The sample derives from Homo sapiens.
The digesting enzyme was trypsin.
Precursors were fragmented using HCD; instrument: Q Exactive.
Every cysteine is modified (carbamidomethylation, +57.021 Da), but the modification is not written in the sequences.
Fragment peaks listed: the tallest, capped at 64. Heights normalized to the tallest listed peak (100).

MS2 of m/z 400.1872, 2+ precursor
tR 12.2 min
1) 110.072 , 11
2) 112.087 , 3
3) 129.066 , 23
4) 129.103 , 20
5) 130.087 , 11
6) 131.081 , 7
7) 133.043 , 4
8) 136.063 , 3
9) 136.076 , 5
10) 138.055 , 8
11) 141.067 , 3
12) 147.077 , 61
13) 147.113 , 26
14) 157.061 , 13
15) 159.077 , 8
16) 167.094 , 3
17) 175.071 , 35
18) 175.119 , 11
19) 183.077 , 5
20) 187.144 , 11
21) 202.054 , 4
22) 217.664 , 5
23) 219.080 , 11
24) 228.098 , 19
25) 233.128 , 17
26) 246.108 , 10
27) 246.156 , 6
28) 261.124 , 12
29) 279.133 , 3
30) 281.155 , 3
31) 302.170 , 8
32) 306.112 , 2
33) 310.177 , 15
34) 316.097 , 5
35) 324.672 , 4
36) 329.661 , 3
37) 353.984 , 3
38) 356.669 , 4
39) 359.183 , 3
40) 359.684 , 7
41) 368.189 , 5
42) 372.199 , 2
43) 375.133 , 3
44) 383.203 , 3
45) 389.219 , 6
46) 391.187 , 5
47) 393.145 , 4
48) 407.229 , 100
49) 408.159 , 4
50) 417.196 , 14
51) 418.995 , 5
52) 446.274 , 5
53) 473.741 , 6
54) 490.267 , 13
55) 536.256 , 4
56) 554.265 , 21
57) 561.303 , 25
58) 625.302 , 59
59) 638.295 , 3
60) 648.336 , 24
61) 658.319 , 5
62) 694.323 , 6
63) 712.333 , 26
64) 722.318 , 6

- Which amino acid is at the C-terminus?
  It is lysine (K).

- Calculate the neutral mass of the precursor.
  The value is 798.360 Da, the product of (m/z − 1.00728) and 2.

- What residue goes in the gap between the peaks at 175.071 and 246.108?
  The gap comes to 71.037. The residue that fits is alanine (A), residue mass 71.037.

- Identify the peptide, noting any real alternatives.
  1) SSAM[+15.9949]PYK (confident)

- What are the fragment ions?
  - 129.103: y1-H2O
- 130.087: y1-NH3
- 131.081: int. SA-CO
- 136.076: imm. Y
- 141.067: int. SA-H2O
- 147.077: a2
- 147.113: y1
- 157.061: b2-H2O
- 159.077: int. SA
- 175.071: b2
- 219.080: int. AM[+15.9949]
- 228.098: b3-H2O
- 233.128: int. PY-CO
- 246.108: b3
- 261.124: int. PY
- 306.112: int. SAM[+15.9949]
- 310.177: y2
- 324.672: y6-CH4SO++
- 356.669: y6++
- 368.189: precursor-CH4SO++
- 375.133: b4-H2O
- 389.219: y3-H2O
- 393.145: b4
- 407.229: y3
- 408.159: int. M[+15.9949]PY
- 490.267: y4-CH4SO
- 536.256: y4-H2O
- 554.265: y4
- 561.303: y5-CH4SO
- 625.302: y5
- 648.336: y6-CH4SO
- 694.323: y6-H2O
- 712.333: y6

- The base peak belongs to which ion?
  The identity of the m/z 407.229 peak is y3: the last 3 residues (PYK), charge 1+.

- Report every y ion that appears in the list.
  y1, y2, y3, y4, y5 and y6.